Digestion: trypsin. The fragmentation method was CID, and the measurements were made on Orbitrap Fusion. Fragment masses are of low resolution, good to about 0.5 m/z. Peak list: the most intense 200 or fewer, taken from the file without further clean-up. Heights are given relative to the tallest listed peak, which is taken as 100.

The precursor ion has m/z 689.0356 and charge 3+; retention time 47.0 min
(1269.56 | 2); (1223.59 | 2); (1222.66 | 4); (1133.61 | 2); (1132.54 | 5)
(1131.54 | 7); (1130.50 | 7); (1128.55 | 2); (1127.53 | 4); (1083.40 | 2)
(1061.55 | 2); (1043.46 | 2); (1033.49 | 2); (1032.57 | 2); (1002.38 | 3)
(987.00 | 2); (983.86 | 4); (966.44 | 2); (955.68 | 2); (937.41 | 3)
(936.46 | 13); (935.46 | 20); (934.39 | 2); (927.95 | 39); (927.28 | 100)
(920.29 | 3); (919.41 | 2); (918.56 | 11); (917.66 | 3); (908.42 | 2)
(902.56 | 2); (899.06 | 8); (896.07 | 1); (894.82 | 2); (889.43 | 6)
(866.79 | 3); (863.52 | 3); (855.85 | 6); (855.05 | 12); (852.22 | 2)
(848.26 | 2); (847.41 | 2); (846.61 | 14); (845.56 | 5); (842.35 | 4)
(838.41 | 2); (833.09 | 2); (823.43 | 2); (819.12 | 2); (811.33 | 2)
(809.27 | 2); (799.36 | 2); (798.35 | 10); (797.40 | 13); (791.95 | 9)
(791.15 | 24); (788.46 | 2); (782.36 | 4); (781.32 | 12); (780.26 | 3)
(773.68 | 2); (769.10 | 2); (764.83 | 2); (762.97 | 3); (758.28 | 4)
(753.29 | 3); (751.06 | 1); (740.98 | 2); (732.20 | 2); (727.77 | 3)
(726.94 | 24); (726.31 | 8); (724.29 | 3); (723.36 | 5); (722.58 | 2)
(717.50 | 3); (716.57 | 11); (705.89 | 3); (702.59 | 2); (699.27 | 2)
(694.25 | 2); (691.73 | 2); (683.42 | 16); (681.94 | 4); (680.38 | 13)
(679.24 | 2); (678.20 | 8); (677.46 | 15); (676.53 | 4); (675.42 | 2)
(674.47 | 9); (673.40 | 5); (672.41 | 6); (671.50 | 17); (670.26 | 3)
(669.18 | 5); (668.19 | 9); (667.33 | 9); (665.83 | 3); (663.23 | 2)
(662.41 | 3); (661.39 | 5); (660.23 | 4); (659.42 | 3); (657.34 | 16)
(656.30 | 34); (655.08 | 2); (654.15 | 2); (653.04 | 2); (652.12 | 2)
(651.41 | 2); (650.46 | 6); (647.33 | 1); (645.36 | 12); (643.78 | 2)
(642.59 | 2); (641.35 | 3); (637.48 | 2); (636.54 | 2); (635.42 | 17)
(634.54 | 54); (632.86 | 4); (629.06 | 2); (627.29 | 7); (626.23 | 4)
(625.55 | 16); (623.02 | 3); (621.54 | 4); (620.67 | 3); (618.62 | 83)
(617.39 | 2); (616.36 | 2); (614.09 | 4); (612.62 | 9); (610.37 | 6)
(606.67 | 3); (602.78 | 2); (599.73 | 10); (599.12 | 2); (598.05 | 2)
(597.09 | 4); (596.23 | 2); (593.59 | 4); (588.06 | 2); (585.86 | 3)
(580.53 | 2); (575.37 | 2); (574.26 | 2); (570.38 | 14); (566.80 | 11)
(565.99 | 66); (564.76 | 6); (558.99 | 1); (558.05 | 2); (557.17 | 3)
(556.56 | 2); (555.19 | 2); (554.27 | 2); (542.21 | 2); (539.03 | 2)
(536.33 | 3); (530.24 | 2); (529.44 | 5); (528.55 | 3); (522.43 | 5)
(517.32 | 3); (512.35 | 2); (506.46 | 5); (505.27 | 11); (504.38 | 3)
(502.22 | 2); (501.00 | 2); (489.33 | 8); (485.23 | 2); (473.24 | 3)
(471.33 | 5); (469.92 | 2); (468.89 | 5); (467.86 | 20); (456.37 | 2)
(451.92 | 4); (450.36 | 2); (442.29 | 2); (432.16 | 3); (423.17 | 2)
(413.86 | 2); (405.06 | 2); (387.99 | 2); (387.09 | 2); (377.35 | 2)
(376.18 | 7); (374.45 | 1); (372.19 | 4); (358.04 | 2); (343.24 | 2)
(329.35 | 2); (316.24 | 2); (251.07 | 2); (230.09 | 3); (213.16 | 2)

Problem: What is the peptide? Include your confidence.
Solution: VLGSQEALHPVHYEEK[TMT6plex], 99%

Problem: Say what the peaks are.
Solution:
* 376.18 = y1
* 505.27 = y2
* 797.40 = y4
* 934.39 = y5
* 467.86 = y5^2
* 1033.49 = y6
* 1130.50 = y7
* 726.31 = y10^2
* 791.15 = y11^2
* 855.05 = y12^2
* 570.38 = y12^3
* 927.28 = y14^2
* 618.62 = y14^3
* 656.30 = y15^3
* 213.16 = b2
* 485.23 = b5
* 935.46 = b9
* 1131.54 = b11
* 716.57 = b13^2
* 667.33 = b7-H2O
* 565.99 = y7^2 or b11^2
* 634.54 = y8^2 or y3
* 781.32 = b14^2 or b8-NH3
* 377.35 = y1 iso1
* 506.46 = y2 iso1
* 936.46 = b9 iso1
* 1132.54 = b11 iso1

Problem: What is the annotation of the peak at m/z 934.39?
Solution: m/z 934.39 represents y5, namely the last 5 residues (HYEEK), charge 1+.